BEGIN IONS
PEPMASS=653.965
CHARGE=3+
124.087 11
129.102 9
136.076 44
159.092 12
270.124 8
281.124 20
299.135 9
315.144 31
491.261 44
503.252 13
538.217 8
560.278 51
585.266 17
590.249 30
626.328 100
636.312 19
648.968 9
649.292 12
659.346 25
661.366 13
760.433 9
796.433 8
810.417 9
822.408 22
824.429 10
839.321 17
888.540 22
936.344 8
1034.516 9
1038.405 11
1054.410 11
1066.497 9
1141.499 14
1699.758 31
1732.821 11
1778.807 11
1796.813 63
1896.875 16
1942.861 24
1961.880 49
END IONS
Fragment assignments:
538.217 → y4+
839.321 → y6+
936.344 → y7+
1699.758 → y14+
1796.813 → y15+
503.252 → b4+
810.417 → b7+
129.102 → y1-H2O+
1732.821 → y15-CH4SO+
1778.807 → y15-H2O+
136.076 → Y immonium
159.092 → W immonium
Leading candidate: YPIEHGIITN[Ammonia-loss]WDDM[Oxidation]EK
Confidence in the match: doubtful, 30%
Not ruled out: anything else (leaning, 70%)
Observed mass: 1958.873 Da

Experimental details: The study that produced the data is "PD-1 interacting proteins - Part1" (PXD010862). The sample was sourced from Mus musculus. Sample details: material: CD4+ effector T cells; extract: Strep-Tactin affinity purification of PD-1 complexes. The digestion used trypsin. The spectra were recorded on Orbitrap Fusion Lumos. Fragment m/z values are singly charged equivalents where a charge could be assigned, and as recorded otherwise.